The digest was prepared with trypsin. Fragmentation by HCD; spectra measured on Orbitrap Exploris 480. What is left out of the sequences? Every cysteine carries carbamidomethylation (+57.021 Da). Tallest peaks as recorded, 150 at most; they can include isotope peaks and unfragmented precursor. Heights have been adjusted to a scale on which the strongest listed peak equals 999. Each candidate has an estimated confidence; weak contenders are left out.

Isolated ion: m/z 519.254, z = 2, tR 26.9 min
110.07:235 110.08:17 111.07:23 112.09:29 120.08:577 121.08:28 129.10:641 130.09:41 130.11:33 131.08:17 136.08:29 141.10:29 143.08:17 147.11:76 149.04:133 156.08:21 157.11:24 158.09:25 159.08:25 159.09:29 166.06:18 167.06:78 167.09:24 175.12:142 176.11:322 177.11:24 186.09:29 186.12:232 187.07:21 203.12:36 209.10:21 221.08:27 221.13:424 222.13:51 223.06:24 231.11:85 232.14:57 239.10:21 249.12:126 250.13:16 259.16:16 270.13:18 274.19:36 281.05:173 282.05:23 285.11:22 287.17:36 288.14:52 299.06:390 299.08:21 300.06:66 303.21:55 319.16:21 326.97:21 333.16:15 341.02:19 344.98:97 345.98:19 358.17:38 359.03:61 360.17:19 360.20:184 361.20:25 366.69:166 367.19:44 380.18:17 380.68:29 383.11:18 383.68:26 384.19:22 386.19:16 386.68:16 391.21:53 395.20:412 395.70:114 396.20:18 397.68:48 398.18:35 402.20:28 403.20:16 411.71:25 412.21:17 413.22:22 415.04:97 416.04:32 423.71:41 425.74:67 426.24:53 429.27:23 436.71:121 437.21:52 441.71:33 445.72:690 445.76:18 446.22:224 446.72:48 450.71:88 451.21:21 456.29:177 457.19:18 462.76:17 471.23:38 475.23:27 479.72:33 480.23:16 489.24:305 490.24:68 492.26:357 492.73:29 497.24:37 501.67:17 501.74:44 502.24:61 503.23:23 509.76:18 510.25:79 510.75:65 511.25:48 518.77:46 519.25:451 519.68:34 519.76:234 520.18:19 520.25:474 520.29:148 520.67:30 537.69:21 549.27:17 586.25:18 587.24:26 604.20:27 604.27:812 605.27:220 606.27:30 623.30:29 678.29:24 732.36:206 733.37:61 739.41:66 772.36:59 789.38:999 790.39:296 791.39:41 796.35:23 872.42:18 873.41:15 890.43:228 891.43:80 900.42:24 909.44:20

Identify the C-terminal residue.
It is arginine (R).

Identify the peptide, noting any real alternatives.
FTGKDEQGR
ID confidence: 99%

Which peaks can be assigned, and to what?
ion	m/z
immonium R-NH3	112.09
immonium F	120.08
immonium F iso1	121.08
internal-TG-CO	131.08
y1-H2O	157.11
y1-NH3	158.09
internal-TG	159.08
y1	175.12
internal-GK	186.12
a2	221.13
a2 iso1	222.13
b2-H2O	231.11
y2	232.14
b2	249.12
b2 iso1	250.13
internal-TGK	287.17
b3-H2O	288.14
y6-NH3 2+	358.17
y3	360.20
y3 iso1	361.20
y6 2+	366.69
y6 2+ iso1	367.19
y7-H2O 2+	386.19
y7-NH3 2+	386.68
y7 2+	395.20
y7 2+ iso1	395.70
y7 2+ iso2	396.20
internal-TGKD	402.20
internal-TGKD iso1	403.20
y8-H2O 2+	436.71
y8-H2O 2+ iso1	437.21
y8 2+	445.72
y8 2+ iso1	446.22
y8 2+ iso2	446.72
y4-H2O	471.23
y4	489.24
y4 iso1	490.24
precursor-H2O 2+	510.25
precursor-H2O 2+ iso1	510.75
precursor 2+	519.25
precursor 2+ iso1	519.76
b5	549.27
y5-H2O	586.25
y5-NH3	587.24
y5	604.27
y5 iso1	605.27
y5 iso2	606.27
y6	732.36
y6 iso1	733.37
y7-NH3	772.36
y7	789.38
y7 iso1	790.39
y7 iso2	791.39
y8-H2O	872.42
y8	890.43
y8 iso1	891.43

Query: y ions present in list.
y1, y2, y3, y4, y5, y6, y7 and y8.

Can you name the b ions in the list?
b2 and b5.

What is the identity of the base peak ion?
At m/z 789.38 the ion is y7, which denotes the last 7 residues (GKDEQGR), charge 1+.